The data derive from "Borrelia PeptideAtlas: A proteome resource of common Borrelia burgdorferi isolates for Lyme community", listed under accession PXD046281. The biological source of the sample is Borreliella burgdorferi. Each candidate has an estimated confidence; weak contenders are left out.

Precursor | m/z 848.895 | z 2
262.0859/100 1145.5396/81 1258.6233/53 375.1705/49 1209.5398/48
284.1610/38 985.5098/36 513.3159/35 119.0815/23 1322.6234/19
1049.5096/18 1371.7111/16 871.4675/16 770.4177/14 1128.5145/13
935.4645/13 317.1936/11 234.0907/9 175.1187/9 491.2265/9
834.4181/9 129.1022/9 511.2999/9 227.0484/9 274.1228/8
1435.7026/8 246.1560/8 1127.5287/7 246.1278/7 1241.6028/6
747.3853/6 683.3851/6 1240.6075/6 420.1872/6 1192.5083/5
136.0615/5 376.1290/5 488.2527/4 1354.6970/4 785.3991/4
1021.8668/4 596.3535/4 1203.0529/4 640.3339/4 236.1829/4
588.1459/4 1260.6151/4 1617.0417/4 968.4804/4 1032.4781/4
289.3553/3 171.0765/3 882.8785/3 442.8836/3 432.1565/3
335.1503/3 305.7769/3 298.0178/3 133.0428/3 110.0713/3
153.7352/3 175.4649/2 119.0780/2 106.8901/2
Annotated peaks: 175.12 is y1 +R, 246.16 is y2 +A, 317.19 is y3 +A, 513.32 is y5 +PV, 747.39 is y7 +SM[Oxidation], 834.42 is y8 +S, 935.46 is y9 +T, 1049.51 is y10 +N, 1209.54 is y11 +C[Carbamidomethyl], 1322.62 is y12 +I, 1435.70 is y13 +I, 262.09 is b2 +TC[Carbamidomethyl], 375.17 is b3 +I, 488.25 is b4 +I, 596.35 is y6-CH4SO, 683.39 is y7-CH4SO, 770.42 is y8-CH4SO, 871.47 is y9-CH4SO, 985.51 is y10-CH4SO, 1032.48 is y10-NH3, 1145.54 is y11-CH4SO, 1192.51 is y11-NH3, 1258.62 is y12-CH4SO, 1371.71 is y13-CH4SO, 234.09 is a2, 246.13 is int(C[Carbamidomethyl]I-CO), 274.12 is int(C[Carbamidomethyl]I), 376.13 is int(C[Carbamidomethyl]NT), 133.04 is imm. C(cam)
Peptide call: TC[Carbamidomethyl]IIC[Carbamidomethyl]NTSSM[Oxidation]PVAAR
Confidence in the match: 0.99
Modified residues: carbamidomethylation on C2, carbamidomethylation on C5 and oxidation on M10 | Chemical formula: C67H117N21O24S3 | Matched intensity: 74% | Bonds covered: 11 of 14